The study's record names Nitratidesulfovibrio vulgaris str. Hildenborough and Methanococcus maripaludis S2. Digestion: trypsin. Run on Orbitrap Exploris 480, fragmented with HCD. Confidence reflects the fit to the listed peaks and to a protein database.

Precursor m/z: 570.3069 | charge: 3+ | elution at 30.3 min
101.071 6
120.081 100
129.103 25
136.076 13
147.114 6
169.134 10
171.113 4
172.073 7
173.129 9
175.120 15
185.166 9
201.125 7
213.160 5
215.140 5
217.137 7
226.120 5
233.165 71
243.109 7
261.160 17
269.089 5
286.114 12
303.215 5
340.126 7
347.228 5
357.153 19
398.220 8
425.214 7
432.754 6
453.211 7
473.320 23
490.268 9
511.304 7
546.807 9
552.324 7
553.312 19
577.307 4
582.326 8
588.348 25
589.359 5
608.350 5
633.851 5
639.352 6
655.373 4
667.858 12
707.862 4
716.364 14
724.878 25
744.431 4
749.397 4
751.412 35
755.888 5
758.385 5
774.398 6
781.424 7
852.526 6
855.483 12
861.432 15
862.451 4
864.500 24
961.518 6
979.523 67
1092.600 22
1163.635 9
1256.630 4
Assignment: FLNGNAIDLYDGIKR - secure, 99%
Modified residues: none | Molecular formula: C77H121N21O23 | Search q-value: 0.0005 | From protein: Conserved hypothetical archaeal protein (MMP0267, Q6M0K3) | Protein positions: 219-233 | Taxon: Methanococcus maripaludis | Termini: one end was not made by the enzyme
Annotation: 120.081 [F immonium], 136.076 [Y immonium], 171.113 [internal-GI], 172.073 [internal-NG], 175.120 [y1], 233.165 [a2], 243.109 [internal-GNA], 261.160 [b2], 286.114 [internal-NGN], 303.215 [y2], 357.153 [internal-NGNA], 432.754 [y7^2+], 473.320 [y4], 490.268 [y8^2+], 546.807 [y9^2+], 582.326 [y10^2+], 588.348 [y5], 639.352 [y11^2+], 667.858 [y12^2+], 716.364 [y13-NH3^2+], 724.878 [y13^2+], 751.412 [y6], 781.424 [y14^2+], 864.500 [y7], 961.518 [y8-H2O], 979.523 [y8], 1092.600 [y9], 1163.635 [y10]